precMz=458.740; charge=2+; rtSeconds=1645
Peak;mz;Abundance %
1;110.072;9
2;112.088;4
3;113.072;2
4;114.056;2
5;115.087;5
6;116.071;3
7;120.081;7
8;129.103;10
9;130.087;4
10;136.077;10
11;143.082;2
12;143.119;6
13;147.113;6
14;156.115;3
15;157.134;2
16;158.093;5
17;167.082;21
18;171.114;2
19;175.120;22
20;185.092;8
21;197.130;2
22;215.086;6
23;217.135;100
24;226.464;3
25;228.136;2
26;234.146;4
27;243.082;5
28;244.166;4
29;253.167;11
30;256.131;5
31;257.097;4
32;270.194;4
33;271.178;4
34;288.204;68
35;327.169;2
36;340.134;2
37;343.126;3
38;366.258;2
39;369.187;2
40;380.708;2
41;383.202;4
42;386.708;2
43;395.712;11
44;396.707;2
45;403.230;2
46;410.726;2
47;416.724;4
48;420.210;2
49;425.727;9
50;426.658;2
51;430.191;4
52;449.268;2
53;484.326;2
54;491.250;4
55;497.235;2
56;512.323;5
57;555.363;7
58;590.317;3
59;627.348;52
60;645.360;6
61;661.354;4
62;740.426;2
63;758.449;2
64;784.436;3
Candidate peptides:
1. (+42.01)-AAAAVAADSK: 0.90
Modified residues: acetylation on the N-terminus | Intensity explained: 15% | Backbone bonds with an ion: 8 of 9 | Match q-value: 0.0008 | Observed mass: 915.465 Da | Order not fixed by the main ion series: A7-D8
Ion assignments:
- b1+, 114.056
- y1-H2O+, 129.103
- y1-NH3+, 130.087
- y1+, 147.113
- b2-H2O+, 167.082
- b2+, 185.092
- a3+, 228.136
- y2+, 234.146
- b3+, 256.131
- b4+, 327.169
- y4+, 420.210
- y5+, 491.250
- y6+, 590.317
- y7+, 661.354

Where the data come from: The protease here was trypsin. Fragmented by HCD.